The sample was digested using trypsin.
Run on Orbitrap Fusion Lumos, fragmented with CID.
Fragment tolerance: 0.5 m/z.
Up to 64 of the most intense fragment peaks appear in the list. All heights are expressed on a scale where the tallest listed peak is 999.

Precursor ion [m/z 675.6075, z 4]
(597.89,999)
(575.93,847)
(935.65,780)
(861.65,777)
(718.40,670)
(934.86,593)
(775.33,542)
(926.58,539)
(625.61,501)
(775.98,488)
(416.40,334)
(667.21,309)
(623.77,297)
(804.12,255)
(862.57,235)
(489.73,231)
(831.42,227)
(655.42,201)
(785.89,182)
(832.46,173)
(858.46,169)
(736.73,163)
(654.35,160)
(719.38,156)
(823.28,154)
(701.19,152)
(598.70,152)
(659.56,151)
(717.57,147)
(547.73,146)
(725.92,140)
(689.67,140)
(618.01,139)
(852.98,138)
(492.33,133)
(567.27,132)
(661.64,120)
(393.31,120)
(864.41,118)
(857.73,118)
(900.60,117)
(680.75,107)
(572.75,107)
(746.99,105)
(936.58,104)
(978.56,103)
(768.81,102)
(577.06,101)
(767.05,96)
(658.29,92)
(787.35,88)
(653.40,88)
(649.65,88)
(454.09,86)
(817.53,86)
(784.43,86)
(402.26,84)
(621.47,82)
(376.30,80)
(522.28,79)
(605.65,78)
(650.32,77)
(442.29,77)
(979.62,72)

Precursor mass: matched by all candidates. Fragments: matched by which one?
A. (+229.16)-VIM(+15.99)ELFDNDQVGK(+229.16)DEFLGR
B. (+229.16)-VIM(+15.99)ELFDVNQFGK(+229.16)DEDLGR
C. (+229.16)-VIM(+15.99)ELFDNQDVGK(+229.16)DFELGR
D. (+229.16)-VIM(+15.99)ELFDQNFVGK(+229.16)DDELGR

A, which is (+229.16)-VIM(+15.99)ELFDNDQVGK(+229.16)DEFLGR. Looking at matched b and y ions, we get 17 for A, 9 for B, 15 for C and 9 for D.

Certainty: firm
Peak identities:
575.93	y8++
861.65	y13++
718.40	b4
934.86	y14++
775.33	b11++
625.61	y9++
804.12	y12++ or b12++
831.42	b5
719.38	b4 M+1
725.92	b10++
689.67	y10++
492.33	y4
746.99	y11++
978.56	b6
621.47	y5
442.29	b2
979.62	b6 M+1